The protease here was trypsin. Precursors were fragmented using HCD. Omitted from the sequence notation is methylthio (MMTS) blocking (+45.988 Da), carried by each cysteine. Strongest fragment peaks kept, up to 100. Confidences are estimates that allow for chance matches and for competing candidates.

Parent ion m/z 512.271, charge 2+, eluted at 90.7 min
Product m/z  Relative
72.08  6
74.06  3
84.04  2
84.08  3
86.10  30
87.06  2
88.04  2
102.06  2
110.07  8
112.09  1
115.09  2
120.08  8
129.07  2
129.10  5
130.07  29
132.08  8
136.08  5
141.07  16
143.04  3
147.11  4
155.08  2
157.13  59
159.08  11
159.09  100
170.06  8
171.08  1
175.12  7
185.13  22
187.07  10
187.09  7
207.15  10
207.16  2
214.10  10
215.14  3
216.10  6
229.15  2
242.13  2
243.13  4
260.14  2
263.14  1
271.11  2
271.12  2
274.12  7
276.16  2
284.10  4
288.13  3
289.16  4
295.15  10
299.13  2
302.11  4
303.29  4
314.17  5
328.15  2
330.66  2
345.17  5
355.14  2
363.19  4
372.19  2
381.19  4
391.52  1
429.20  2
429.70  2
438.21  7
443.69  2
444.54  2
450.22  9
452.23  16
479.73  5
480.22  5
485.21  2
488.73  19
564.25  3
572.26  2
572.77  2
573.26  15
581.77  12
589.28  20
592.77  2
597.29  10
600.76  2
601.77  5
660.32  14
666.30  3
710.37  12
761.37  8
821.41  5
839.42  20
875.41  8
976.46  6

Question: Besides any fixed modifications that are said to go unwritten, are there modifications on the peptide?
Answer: The answer is no.

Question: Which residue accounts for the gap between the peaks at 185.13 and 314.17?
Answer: The gap is 129.04, which matches glutamate (E), residue mass 129.04.

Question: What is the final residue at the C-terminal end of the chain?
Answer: Lysine, symbol K.

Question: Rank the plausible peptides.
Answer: AIELFSSEK (prob. 99%)

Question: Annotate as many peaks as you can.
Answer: [(84.04, "imm E-H2O"), (84.08, "imm K-NH3"), (86.10, "imm L/I"), (102.06, "imm E"), (120.08, "imm F"), (129.10, "y1-H2O+"), (147.11, "y1+"), (157.13, "a2+"), (185.13, "b2+"), (276.16, "y2+"), (314.17, "b3+"), (363.19, "y3+"), (450.22, "y4+"), (597.29, "y5+"), (710.37, "y6+"), (821.41, "y7-H2O+"), (839.42, "y7+")]
Likely also present: ADWWTNTAHYNR [z=3] - y1+ 175.12, b2+ 187.07, y2+ 289.16, y3+ 452.23, y4+ 589.28, y5+ 660.32, y6+ 761.37, y7+ 875.41, y8+ 976.46